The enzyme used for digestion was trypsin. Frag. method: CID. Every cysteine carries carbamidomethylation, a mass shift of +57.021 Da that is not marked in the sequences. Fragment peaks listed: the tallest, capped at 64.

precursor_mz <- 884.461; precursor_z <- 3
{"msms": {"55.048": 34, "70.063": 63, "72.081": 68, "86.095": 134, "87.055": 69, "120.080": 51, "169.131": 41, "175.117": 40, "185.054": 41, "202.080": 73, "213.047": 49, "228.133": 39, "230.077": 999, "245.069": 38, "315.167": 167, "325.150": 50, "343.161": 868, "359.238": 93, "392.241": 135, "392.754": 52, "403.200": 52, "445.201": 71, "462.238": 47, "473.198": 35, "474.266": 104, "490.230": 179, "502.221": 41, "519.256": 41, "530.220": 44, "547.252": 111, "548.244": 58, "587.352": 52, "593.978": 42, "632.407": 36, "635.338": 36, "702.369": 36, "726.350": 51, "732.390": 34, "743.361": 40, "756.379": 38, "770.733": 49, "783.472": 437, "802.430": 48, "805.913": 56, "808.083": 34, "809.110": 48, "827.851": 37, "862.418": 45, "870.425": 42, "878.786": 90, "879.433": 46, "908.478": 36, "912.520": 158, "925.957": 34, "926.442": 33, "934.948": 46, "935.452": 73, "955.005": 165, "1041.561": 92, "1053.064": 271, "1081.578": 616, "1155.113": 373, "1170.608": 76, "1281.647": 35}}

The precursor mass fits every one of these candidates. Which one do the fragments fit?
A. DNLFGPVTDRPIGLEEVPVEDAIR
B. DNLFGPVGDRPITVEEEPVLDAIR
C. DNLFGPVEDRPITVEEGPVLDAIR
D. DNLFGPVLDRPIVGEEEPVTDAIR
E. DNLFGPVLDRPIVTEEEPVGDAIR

B, i.e. DNLFGPVGDRPITVEEEPVLDAIR.

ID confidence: 99%
Labelled peaks:
- 230.077: b2
- 343.161: b3
- 1081.578: y20++
- 783.472: y7
- 1155.113: y21++
- 1053.064: y19++
- 490.230: b4
- 315.167: a3
- 955.005: y17++
- 912.520: y8
- 392.241: y7++
- 86.095: L/I immonium
- 547.252: b5
- 474.266: y4
- 359.238: y3
- 1041.561: y9
- 878.786: parent-NH3+++
- 1170.608: y10
- 935.452: b17++ M+1
- 202.080: a2
- 87.055: N immonium
- 72.081: V immonium
- 70.063: P immonium
- 805.913: b15++
- 587.352: y5
- 726.350: b7-NH3
- 120.080: F immonium
- 325.150: b3-H2O
- 213.047: b2-NH3
- 462.238: a4
- 934.948: b17++
- 530.220: b5-NH3
- 870.425: b16++
- 519.256: a5
- 175.117: y1
- 228.133: int. NL
- 635.338: y11++
- 1281.647: b12
- 473.198: b4-NH3
- 732.390: b14-H2O++
- 925.957: b17-H2O++
- 926.442: b17-NH3++